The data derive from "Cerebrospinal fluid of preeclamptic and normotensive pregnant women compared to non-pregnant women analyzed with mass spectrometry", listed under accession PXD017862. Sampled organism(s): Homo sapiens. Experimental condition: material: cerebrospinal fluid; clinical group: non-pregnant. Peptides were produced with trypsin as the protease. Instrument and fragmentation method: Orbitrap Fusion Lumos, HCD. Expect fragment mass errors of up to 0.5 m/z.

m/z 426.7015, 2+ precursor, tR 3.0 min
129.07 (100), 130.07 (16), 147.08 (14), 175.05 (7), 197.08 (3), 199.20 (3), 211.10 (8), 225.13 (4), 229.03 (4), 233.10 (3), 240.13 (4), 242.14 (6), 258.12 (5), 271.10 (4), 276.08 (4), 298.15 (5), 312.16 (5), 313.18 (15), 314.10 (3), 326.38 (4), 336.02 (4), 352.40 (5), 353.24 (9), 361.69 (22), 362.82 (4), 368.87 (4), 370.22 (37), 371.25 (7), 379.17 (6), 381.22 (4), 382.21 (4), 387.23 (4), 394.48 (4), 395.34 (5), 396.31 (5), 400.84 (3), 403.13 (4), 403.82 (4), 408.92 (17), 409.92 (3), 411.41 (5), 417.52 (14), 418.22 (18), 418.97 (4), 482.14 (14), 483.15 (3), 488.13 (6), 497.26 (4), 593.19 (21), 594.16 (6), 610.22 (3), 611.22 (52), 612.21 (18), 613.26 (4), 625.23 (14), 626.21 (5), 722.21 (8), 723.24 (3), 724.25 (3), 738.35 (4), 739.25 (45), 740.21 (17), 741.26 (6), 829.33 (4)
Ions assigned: 147.08 [y1 +K], 276.08 [y2 +E], 379.17 [y3 +C], 482.14 [y4 +C], 611.22 [y5 +E], 739.25 [y6 +K], 370.22 [y6(2+)], 242.14 [b2 +LK], 129.07 [y1-H2O], 258.12 [y2-H2O], 593.19 [y5-H2O], 722.21 [y6-NH3], 225.13 [b2-NH3], 353.24 [b3-H2O], 417.52 [precursor-H2O(2+)], 483.15 [y4 isotope], 612.21 [y5 isotope], 723.24 [y6-NH3 isotope], 740.21 [y6 isotope]
Plausible peptides:
- LKECCEK (likely)
- IKECCEK (long shot)
The I/L forms fit the peaks equally well.
Precursor neutral mass: 851.388 Da